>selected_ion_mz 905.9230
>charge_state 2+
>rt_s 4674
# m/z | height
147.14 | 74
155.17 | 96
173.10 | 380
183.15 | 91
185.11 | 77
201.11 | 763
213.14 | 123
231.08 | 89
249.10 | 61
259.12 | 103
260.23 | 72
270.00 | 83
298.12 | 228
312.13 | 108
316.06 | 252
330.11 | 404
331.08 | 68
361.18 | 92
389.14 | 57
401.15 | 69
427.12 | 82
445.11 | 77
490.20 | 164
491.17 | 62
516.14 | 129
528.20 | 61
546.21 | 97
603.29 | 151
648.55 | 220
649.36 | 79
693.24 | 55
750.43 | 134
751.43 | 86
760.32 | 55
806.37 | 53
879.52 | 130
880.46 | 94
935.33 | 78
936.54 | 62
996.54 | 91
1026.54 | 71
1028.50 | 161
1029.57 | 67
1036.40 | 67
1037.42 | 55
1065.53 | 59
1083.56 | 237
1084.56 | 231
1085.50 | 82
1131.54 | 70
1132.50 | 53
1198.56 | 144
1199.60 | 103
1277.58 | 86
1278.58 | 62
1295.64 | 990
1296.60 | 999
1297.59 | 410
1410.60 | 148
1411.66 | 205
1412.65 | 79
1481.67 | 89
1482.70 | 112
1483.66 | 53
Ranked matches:
1) AEEADPDGFEFLETLK	near certain
Formula: C81H119N17O30 | Monoisotopic mass: 1809.8309 Da | Precursor error: +0.3 ppm | Share of listed intensity explained: 61% | Bond coverage: 13 of 15 | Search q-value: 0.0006 | Peptide ends: one end was not made by the enzyme
Peak labels: y1 147.14 | a2 173.10 | b2-H2O 183.15 | b2 201.11 | b3-H2O 312.13 | b3 330.11 | y3 361.18 | b4 401.15 | y4 490.20 | y4 13C 491.17 | b5 516.14 | y5 603.29 | y11^2+ 648.55 | y6 750.43 | y14^2+ 806.37 | y7 879.52 | y7 13C 880.46 | y8 1026.54 | y9-H2O 1065.53 | y9 1083.56 | y10 1198.56 | y10 13C 1199.60 | y11-H2O 1277.58 | y11 1295.64 | y11 13C 1296.60 | y12 1410.60 | y13 1481.67

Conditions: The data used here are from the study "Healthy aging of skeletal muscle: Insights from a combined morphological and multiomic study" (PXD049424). Taxon: Homo sapiens. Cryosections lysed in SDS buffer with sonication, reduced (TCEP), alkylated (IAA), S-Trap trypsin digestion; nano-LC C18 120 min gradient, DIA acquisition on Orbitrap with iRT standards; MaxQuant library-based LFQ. Conditions of this sample: material: skeletal muscle biopsy; clinical group: healthy (no neuromuscular disorder); extract: whole tissue protein lysate, tryptic digest. The proteins were cleaved with trypsin. MS instrument: Orbitrap Fusion Lumos | fragmentation: HCD. Fragment tolerance: 0.5 m/z.